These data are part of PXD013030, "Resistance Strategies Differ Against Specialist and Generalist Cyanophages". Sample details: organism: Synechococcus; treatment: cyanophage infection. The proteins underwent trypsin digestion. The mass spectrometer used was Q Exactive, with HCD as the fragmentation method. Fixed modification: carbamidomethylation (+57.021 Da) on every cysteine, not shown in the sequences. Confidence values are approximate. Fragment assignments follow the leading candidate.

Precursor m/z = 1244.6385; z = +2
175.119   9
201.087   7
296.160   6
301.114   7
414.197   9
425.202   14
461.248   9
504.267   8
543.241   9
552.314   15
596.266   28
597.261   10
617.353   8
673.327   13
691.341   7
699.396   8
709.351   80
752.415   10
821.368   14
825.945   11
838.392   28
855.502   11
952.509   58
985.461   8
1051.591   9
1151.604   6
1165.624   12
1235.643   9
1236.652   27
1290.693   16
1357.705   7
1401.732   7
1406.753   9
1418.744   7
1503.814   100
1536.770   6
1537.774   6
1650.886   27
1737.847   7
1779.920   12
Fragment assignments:
internal AE	201.087
b3	296.160
internal EGN	301.114
internal EGNL	414.197
b4	425.202
y4	504.267
internal PGLANV	552.314
b6	596.266
y5	617.353
b7-H2O	691.341
b7	709.351
y14++	752.415
b8-NH3	821.368
y15++	825.945
b8	838.392
y8	952.509
b9	985.461
y9	1051.591
y10	1165.624
p-H2O++	1235.643
y11	1236.652
y13	1406.753
y14	1503.814
b15	1536.770
b15 isotope	1537.774
y15	1650.886
y16	1779.920
Interpretation: (pyro)-QLAEGNLEFPGLANVPTHLELDK
ID confidence: 99%
PTMs: cyclisation to pyroglutamate on the N-terminus
Molecular formula: C112H174N28O36
Theoretical neutral mass: 2487.2646 Da
Cleavages seen: 13 of 22
Observed mass: 2487.262 Da
Order not fixed by the main ion series: Q1-A3, G5-N6, G11-L12, P16-H18, E20-K23